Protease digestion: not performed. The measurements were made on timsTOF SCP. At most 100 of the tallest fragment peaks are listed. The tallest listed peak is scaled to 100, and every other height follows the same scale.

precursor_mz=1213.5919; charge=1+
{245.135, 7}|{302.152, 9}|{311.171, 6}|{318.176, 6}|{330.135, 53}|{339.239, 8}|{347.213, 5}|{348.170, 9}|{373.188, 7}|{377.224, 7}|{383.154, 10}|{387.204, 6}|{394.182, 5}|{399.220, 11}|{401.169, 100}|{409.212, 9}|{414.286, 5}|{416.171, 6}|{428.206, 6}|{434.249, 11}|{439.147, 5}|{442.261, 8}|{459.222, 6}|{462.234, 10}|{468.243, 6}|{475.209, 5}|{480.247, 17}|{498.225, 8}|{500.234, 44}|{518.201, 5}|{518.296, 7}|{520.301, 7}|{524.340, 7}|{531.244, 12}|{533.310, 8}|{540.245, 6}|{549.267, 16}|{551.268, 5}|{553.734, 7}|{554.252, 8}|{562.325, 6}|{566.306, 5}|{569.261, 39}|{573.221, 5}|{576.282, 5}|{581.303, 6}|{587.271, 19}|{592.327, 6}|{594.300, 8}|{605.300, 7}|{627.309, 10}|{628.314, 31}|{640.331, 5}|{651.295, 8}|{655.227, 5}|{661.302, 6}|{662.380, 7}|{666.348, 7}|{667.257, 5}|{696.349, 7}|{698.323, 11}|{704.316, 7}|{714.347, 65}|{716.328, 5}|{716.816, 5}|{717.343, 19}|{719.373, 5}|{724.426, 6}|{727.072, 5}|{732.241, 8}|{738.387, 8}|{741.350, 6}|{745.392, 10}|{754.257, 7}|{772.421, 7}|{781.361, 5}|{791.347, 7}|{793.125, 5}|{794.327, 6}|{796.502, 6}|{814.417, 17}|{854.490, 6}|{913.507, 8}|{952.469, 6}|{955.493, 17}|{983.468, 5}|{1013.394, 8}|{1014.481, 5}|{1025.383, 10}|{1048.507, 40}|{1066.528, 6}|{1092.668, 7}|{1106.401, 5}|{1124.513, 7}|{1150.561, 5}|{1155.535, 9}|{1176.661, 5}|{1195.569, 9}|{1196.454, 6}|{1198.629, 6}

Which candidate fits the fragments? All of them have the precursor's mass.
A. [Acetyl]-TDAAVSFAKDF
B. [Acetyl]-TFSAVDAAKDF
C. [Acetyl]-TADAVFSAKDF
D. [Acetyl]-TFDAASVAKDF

Choose A, [Acetyl]-TDAAVSFAKDF.

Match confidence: 99%
Peak annotations: 330.135 = b3, 347.213 = int FAK, 401.169 = b4, 409.212 = y3, 434.249 = int SFAK, 462.234 = y4-H2O, 480.247 = y4, 500.234 = b5, 569.261 = b6-H2O, 587.271 = b6, 627.309 = y5, 696.349 = y6-H2O, 714.347 = y6, 716.328 = b7-H2O, 955.493 = y9, 1048.507 = b10, 1195.569 = precursor-H2O